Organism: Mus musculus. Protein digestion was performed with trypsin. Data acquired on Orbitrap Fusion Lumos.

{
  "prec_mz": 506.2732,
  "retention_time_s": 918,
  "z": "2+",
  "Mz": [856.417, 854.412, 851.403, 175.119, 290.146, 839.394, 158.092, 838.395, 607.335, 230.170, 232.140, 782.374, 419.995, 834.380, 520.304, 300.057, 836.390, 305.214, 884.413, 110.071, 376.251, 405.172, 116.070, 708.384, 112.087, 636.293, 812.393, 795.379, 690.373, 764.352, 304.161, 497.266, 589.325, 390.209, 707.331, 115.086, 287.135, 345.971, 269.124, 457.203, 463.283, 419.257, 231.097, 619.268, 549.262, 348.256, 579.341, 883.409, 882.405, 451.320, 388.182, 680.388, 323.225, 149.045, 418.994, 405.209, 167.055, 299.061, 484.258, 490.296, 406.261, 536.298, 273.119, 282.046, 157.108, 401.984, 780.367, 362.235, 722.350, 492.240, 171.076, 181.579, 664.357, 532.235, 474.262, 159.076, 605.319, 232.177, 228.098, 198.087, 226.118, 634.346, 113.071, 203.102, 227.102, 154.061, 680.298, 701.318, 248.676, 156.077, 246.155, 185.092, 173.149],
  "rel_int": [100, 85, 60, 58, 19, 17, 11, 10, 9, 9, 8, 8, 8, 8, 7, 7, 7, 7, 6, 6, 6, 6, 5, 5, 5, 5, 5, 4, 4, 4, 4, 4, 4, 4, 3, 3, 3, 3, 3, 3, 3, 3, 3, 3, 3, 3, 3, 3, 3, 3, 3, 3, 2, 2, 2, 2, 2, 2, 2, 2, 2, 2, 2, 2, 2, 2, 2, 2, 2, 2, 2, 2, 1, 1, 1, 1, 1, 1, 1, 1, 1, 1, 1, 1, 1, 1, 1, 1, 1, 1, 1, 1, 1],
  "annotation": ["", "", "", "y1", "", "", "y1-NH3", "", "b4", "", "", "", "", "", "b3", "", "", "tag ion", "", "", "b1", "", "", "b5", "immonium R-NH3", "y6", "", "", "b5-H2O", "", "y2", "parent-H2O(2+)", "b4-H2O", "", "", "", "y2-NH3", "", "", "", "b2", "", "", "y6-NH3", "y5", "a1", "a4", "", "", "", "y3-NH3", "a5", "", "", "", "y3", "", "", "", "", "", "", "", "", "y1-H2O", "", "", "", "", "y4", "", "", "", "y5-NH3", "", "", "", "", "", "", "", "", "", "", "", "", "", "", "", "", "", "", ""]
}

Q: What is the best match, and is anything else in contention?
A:
* [TMTpro]-ASGSTER: 99%

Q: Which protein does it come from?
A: AP-5 complex subunit zeta-1 (Ap5z1, Q3U829), residues 526 to 532 (shared; other genes: 1).

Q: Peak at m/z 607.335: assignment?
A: m/z 607.335, ion b4, the first 4 residues (ASGS), charge 1+.